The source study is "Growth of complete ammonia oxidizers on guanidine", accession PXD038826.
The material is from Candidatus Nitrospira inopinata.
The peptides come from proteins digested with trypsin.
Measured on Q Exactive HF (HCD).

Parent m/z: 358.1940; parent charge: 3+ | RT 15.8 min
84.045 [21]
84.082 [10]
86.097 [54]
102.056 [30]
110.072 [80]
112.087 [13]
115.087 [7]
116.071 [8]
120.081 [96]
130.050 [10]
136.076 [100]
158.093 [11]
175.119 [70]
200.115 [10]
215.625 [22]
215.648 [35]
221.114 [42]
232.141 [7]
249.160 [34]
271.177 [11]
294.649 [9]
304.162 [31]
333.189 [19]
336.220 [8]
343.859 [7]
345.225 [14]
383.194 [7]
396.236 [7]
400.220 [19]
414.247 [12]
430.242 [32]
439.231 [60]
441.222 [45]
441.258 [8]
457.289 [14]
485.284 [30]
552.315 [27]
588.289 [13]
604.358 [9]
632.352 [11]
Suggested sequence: (carb)-RITAFHER, 80%; else anything else, 20%
Explained peaks:
y1: 175.119
y2: 304.162
y3: 441.222
y3²⁺: 221.114
y4: 588.289
y4²⁺: 294.649
b1: 200.115
b3: 414.247
b4: 485.284
b5: 632.352
y1-NH3: 158.093
b3-H2O: 396.236
a4: 457.289
a5: 604.358
Imm-E-H2O: 84.045
Imm-L/I: 86.097
Imm-E: 102.056
Imm-H: 110.072
Imm-R-NH3: 112.087
Imm-F: 120.081